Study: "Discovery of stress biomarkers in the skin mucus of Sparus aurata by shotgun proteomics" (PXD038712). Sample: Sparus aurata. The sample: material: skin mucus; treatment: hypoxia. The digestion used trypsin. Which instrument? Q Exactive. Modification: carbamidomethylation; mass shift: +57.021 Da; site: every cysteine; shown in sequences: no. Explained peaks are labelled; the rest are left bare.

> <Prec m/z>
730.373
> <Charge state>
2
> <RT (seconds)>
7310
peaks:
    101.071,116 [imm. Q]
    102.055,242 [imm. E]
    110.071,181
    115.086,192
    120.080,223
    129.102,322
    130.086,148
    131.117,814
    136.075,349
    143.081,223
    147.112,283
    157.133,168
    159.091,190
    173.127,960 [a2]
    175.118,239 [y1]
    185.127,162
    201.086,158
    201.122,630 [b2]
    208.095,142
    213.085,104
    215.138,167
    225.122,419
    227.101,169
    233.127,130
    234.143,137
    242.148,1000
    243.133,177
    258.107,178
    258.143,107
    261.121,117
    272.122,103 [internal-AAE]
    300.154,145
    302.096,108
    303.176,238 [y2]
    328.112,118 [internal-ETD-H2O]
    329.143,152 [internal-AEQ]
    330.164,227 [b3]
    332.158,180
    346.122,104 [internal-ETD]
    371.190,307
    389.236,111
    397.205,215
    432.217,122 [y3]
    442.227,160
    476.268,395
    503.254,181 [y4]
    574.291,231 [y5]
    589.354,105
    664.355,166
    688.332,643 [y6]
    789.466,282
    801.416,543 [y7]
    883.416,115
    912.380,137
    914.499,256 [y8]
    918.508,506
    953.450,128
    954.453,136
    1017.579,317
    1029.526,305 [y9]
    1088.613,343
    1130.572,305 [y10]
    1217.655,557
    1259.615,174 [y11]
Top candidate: SLETDLLNAAEQR 99%
Molecular formula: C60H102N18O24 | Intensity explained: 36% | Bond coverage: 11 of 12 | Protein's organism: Sparus aurata | Measured neutral mass: 1458.731 Da
Looks chimeric with: LQEAVESLLSLEK/2 at m/z 729.91, with y1 147.112, b2 242.148, b3 371.190, y3 389.236, b4 442.227, y4 476.268, y5 589.354, y7 789.466, y8 918.508, y9 1017.579, y10 1088.613, y11 1217.655